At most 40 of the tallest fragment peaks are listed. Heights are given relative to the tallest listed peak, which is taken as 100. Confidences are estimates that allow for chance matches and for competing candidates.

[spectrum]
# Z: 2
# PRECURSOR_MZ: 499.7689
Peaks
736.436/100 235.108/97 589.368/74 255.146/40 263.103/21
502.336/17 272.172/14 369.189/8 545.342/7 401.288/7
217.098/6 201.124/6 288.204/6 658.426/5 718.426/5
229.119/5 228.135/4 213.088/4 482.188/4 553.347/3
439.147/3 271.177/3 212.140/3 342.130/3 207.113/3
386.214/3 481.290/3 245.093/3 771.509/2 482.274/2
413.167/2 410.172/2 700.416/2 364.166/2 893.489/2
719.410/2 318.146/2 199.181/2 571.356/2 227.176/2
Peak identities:
y2: 288.204
y3: 401.288
y4: 502.336
y5: 589.368
y6: 736.436
b2: 263.103
b3: 410.172
y2-NH3: 271.177
y5-H2O: 571.356
y6-H2O: 718.426
y6-NH3: 719.410
b2-H2O: 245.093
a2: 235.108
int LL-CO: 199.181
int LL: 227.176
Proposed sequence: DFFSTLLR
Estimated probability: 99%
Monoisotopic mass: 997.5233 Da
Explained intensity: 71%
Cleavages seen: 5 of 7
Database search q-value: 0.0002
From protein: Nucleoporin NUP120 (NUP120, P35729)
Species: Saccharomyces cerevisiae
Neutral mass: 997.523 Da
Residues whose order the peaks leave open: D1-F2, L7-R8

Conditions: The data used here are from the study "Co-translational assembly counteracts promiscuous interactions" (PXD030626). Species of origin: Saccharomyces cerevisiae. The sample: material: affinity pull-down eluate. Proteolysis: trypsin. The instrument was Orbitrap Fusion Lumos. Fragment peaks have been charge-reduced to 1+ wherever their charge could be determined.